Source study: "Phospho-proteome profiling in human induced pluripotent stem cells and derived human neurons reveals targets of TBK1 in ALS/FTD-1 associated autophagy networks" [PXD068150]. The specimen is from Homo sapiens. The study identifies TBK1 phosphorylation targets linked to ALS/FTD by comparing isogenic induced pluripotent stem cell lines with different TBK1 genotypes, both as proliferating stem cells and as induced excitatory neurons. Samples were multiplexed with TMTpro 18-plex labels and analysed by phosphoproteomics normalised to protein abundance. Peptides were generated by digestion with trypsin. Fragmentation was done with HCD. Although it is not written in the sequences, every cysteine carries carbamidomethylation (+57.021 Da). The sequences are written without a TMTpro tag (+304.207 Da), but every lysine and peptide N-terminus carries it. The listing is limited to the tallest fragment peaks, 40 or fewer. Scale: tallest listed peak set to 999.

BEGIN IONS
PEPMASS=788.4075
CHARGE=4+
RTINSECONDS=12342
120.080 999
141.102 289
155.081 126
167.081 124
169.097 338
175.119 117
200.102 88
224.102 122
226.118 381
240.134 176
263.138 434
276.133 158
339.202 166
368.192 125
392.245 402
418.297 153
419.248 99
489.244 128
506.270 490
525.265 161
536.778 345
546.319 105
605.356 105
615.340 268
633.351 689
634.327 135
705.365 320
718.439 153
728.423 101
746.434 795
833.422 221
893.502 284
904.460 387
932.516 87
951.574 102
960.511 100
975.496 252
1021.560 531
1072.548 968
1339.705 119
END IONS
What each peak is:
120.08 → imm(F)
1072.55 → y10
746.43 → b5
633.35 → b4
1021.56 → b7
506.27 → y4
392.25 → b1
904.46 → y8
226.12 → int(QP)
536.78 → y10^2+
169.10 → int(PA)
705.37 → y6
141.10 → int(PA-CO)
893.50 → b6
615.34 → b4-H2O
975.50 → y9
833.42 → y7
240.13 → int(PAA)
339.20 → int(PQL)
525.27 → int(PQLAD)
276.13 → int(FQ)
718.44 → a5
634.33 → y5
489.24 → y4-NH3
155.08 → int(PG)
368.19 → int(PAAQ)
1339.71 → y13
175.12 → y1
605.36 → a4
546.32 → b3
728.42 → b5-H2O
200.10 → int(AQ)
Suggested sequence: SPGSIFQPQLADVS[Phospho]PGLPAAQAQPSFR
Confidence: 0.99
Other contenders: n/a
Chemical formula: C132[13C]7H218N35[15N]2O44P
Calculated monoisotopic mass: 3149.5872 Da
Error: +4.4 ppm
Share of listed intensity explained: 89%
Bond coverage: 15 of 26
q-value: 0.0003
Protein match: Cullin-7 (CUL7, Q14999)
Residues: 326-352